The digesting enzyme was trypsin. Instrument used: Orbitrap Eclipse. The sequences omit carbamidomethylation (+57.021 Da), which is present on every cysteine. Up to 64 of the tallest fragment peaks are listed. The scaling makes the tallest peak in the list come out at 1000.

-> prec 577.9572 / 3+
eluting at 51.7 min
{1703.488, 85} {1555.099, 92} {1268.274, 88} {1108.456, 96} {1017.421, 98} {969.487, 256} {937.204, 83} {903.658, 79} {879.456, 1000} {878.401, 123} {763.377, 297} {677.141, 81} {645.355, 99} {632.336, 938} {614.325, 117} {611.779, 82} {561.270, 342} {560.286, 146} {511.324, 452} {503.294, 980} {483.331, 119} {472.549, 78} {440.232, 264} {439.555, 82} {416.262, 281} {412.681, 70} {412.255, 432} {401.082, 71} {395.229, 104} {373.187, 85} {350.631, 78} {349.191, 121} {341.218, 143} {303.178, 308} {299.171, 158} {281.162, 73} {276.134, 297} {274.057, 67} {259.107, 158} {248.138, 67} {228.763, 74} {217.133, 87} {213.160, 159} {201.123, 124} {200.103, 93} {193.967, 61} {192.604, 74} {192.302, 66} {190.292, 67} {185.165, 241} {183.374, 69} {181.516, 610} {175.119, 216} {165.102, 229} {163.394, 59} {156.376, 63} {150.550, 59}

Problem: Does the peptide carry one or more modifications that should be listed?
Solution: No modifications to list.

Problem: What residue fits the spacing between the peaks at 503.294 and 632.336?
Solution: The gap amounts to 129.042; the matching residue is glutamate (E) at residue mass 129.043.

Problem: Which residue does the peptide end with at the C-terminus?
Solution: Arginine, i.e. R.

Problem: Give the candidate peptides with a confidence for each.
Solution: IVQAVLDDDMESLQR (0.99)

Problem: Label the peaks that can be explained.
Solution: 175.119 (y1); 185.165 (a2); 200.103 (int. QA); 201.123 (int. SL); 213.160 (b2); 299.171 (int. VQA); 303.178 (y2); 341.218 (b3); 373.187 (y6-H2O++); 395.229 (b4-NH3); 412.255 (b4); 416.262 (y3); 483.331 (a5); 503.294 (y4); 511.324 (b5); 614.325 (y5-H2O); 632.336 (y5); 763.377 (y6); 878.401 (y7); 969.487 (b9); 1108.456 (y9)